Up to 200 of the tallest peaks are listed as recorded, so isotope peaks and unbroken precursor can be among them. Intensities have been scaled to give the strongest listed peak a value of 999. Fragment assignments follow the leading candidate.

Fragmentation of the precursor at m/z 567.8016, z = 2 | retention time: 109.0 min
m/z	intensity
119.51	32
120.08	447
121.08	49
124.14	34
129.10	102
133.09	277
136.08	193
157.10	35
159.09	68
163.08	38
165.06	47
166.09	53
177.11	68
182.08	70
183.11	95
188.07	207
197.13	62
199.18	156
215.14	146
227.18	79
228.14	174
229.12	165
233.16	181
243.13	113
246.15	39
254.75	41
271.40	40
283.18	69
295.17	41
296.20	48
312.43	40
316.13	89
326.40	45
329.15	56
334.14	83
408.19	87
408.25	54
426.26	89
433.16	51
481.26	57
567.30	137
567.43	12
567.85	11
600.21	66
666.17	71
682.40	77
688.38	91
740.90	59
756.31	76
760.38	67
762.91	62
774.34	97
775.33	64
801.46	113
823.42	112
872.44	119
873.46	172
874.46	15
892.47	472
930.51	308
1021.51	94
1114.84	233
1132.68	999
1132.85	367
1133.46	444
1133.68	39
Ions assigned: 334.14 (y2); 892.47 (y7); 1021.51 (y8); 243.13 (b2); 688.38 (b6); 801.46 (b7); 930.51 (b8); 316.13 (y2-H2O); 215.14 (a2); 120.08 (imm F); 159.09 (imm W); 121.08 (imm F isotope)
Candidate sequences:
1. LEAARFLEW 99%
PTMs: none
Monoisotopic mass: 1133.5869 Da
Intensity explained: 25%
Bonds covered: 5 of 8
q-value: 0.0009
Protein: Max-binding protein MNT (MNT, Q99583)
Organism: Homo sapiens
Neutral mass: 1133.589 Da
Residues the ladder does not order: A3-F6

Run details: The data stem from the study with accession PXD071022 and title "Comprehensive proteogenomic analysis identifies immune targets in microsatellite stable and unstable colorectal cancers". organism=Homo sapiens. Conditions of this sample: material: primary tumor tissue (colon); clinical group: colorectal signet ring cell carcinoma; extract: HLA class I peptides (W6/32 immunoprecipitation). Undigested sample; no protease applied. The peptides were measured on Orbitrap Ascend.